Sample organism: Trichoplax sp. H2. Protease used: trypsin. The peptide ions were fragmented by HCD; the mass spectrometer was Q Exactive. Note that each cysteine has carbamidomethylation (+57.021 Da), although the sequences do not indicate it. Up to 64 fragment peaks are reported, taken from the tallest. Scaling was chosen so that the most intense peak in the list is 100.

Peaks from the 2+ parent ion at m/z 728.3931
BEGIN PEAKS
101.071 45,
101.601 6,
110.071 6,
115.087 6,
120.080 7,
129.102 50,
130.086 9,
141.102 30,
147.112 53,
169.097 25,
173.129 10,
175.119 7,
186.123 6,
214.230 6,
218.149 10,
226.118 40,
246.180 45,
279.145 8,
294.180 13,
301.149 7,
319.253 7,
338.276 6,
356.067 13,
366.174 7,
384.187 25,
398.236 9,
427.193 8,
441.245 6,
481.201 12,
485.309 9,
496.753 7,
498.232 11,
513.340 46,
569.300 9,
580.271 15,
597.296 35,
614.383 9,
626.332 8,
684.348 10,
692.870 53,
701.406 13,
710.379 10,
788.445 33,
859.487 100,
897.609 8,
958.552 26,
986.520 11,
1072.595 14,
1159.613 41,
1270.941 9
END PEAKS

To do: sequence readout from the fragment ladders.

Converting the precursor at m/z 728.3931 (2+) to neutral mass gives 1454.772 Da.

We read the y series from the C-terminus, starting from water plus a proton (19.018):
y1 147.112: +128.094 = K
y2 246.180: +99.068 = V
y(n) 513.340: +267.160 = residues left unassigned
y(n) 614.383: +101.043 = T
y(n) 701.406: +87.023 = S
y(n) 788.445: +87.039 = S
y(n) 859.487: +71.042 = A
y(n) 958.552: +99.065 = V
y(n) 1072.595: +114.043 = N
y(n) 1159.613: +87.018 = S
Intact peptide (MH+) less the final y ion: 296.17 = residues left unassigned

b ladder from the N-terminus, baseline proton = 1.007:
b2 169.097: +168.090 = tentatively A + P, order unknown
b4 384.187: +215.090 = tentatively N + T, or Q + S, order unknown
b5 498.232: +114.045 = N
b6 597.296: +99.064 = V

The complement of y 1159.613 lies 128.08 from b 169.097: Q

Putting the steps together: <gap 168.090>QSNVASST<gap 267.160>VK. This is not a full sequence.

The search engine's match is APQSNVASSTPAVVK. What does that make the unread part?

The gap of 168.090 is AP, calculated 168.090.
The gap of 267.160 is PAV, calculated 267.158.
Calculated mass 1454.773 Da; observed 1454.772 Da.

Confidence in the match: secure
Explained peaks:
m/z 859.487: y9
m/z 692.870: y14(2+)
m/z 147.112: y1
m/z 129.102: y1-18
m/z 513.340: y5
m/z 101.071: immonium Q
m/z 246.180: y2
m/z 1159.613: y12
m/z 226.118: int(PQ)
m/z 597.296: b6
m/z 788.445: y8
m/z 141.102: a2
m/z 958.552: y10
m/z 169.097: b2
m/z 384.187: b4
m/z 580.271: b6-17
m/z 1072.595: y11
m/z 701.406: y7
m/z 481.201: b5-17
m/z 498.232: b5
m/z 130.086: y1-17
m/z 614.383: y6
m/z 569.300: a6
m/z 427.193: int(PQSN)
m/z 279.145: b3-18
m/z 366.174: b4-18
m/z 301.149: int(SNV)